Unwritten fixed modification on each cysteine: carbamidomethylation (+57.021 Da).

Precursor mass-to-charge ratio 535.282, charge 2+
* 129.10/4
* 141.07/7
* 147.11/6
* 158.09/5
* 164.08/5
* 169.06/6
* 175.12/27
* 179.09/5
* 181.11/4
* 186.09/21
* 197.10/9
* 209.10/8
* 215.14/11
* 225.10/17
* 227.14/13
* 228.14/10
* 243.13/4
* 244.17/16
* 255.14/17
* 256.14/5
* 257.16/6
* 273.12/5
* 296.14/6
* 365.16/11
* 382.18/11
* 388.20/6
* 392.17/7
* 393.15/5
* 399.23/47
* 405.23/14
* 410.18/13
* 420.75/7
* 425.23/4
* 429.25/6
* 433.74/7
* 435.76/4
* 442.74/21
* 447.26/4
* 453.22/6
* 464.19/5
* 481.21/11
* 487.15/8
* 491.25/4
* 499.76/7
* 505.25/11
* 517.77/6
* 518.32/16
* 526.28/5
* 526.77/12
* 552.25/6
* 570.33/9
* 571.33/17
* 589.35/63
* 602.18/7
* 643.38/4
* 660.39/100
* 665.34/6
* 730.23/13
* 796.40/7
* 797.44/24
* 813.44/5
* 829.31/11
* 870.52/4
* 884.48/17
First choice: ANSHAAIMVR - firm, 99%
PTMs: none; Intensity explained: 68%; Bond coverage: 8 of 9; Protein: Phosphoenolpyruvate-dependent phosphotransferase system (ptsP, P37177); Position in protein: 353-362; Organism: Escherichia coli; Observed mass: 1068.549 Da; Cleavage: one end was not made by the enzyme
Fragment annotation: y1 = 175.12, y3 = 405.23, y4 = 518.32, y5 = 589.35, y6 = 660.39, y7 = 797.44, y7^2+ = 399.23, y8 = 884.48, y8^2+ = 442.74, y9^2+ = 499.76, b2 = 186.09, b3 = 273.12, b4 = 410.18, b5 = 481.21, b6 = 552.25, b7 = 665.34, y2-NH3 = 257.16, y3-NH3 = 388.20, y8-H2O^2+ = 433.74, y9-NH3^2+ = 491.25, b2-NH3 = 169.06, b4-H2O = 392.17, b4-NH3 = 393.15, b5-NH3 = 464.19, a2 = 158.09, a4 = 382.18, a5 = 453.22, parent-H2O^2+ = 526.28, parent-NH3^2+ = 526.77, int HA-CO = 181.11, int SH-CO = 197.10, int HA = 209.10, int SH = 225.10, int SHA = 296.14

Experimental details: Species listed for the study: Escherichia coli and Saccharomyces cerevisiae. The sample: material: recombinant Trx-Pol32 RBM (aa 248-264) fusion protein expressed in E. coli; treatment: in vitro kinase reaction with TAP-tagged Cdc7. Proteins were digested with trypsin. The fragmentation method was HCD, and the measurements were made on Orbitrap Exploris 480.